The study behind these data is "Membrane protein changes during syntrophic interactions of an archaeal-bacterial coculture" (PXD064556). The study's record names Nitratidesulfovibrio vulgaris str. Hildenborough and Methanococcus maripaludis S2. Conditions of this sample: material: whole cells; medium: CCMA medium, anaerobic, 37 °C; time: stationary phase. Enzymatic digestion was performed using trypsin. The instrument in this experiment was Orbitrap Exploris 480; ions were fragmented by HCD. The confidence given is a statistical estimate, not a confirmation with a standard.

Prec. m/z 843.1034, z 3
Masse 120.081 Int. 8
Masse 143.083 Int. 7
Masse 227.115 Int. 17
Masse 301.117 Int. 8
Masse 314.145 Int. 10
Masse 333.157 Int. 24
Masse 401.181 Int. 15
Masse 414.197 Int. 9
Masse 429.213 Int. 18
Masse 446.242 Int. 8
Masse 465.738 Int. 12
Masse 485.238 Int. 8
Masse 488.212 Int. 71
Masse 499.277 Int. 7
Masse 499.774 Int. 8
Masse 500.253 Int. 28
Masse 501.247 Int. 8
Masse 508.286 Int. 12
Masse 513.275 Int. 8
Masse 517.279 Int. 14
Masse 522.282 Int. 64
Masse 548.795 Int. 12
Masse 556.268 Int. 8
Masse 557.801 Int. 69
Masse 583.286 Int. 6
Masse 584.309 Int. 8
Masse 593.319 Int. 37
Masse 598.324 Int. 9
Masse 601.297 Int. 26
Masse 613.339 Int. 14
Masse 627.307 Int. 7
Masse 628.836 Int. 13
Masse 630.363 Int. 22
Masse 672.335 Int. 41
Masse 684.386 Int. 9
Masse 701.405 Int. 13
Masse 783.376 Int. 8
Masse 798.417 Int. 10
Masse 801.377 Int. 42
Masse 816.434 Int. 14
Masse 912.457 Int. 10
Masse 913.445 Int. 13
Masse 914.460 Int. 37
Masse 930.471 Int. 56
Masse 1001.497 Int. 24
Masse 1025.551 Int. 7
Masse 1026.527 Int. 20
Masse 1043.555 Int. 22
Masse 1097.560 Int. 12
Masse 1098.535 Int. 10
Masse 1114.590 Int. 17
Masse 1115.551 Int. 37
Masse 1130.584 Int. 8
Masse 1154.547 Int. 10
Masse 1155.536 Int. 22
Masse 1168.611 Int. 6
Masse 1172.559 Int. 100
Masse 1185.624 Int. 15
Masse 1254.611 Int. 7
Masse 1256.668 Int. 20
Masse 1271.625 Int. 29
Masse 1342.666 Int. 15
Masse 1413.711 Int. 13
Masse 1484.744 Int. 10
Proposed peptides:
#1 QGFLALADNIAAAVGNSLEAISSSHA (very strong, 99%)
Elemental formula: C109H175N31O38
Matched intensity: 72%
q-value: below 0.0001
Protein: Iron-sulfur cluster carrier protein (DVU_1847, Q72AZ3)
Organism: Nitratidesulfovibrio vulgaris
Residues the ladder does not order: Q1-F3, G15-N16, H25-A26
Peak assignments: 120.081 = imm. F, 143.083 = internal AA, 227.115 = y2, 301.117 = internal ADN, 314.145 = y3, 333.157 = b3, 401.181 = y4, 414.197 = internal LADN, 429.213 = b4-NH3, 446.242 = b4, 488.212 = y5, 500.253 = b5-NH3, 501.247 = y10^2+, 517.279 = b5, 583.286 = y6-H2O, 601.297 = y6, 613.339 = b6-NH3, 627.307 = y13-H2O^2+, 630.363 = b6, 672.335 = y7, 701.405 = b7, 798.417 = b8-H2O, 801.377 = y8, 816.434 = b8, 912.457 = b9-H2O, 913.445 = b9-NH3, 914.460 = y9, 930.471 = b9, 1001.497 = y10, 1025.551 = b10-H2O, 1026.527 = b10-NH3, 1043.555 = b10, 1097.560 = b11-NH3, 1114.590 = b11, 1154.547 = y12-H2O, 1155.536 = y12-NH3, 1168.611 = b12-NH3, 1172.559 = y12, 1185.624 = b12, 1254.611 = y13-NH3, 1256.668 = b13, 1271.625 = y13, 1342.666 = y14, 1413.711 = y15, 1484.744 = y16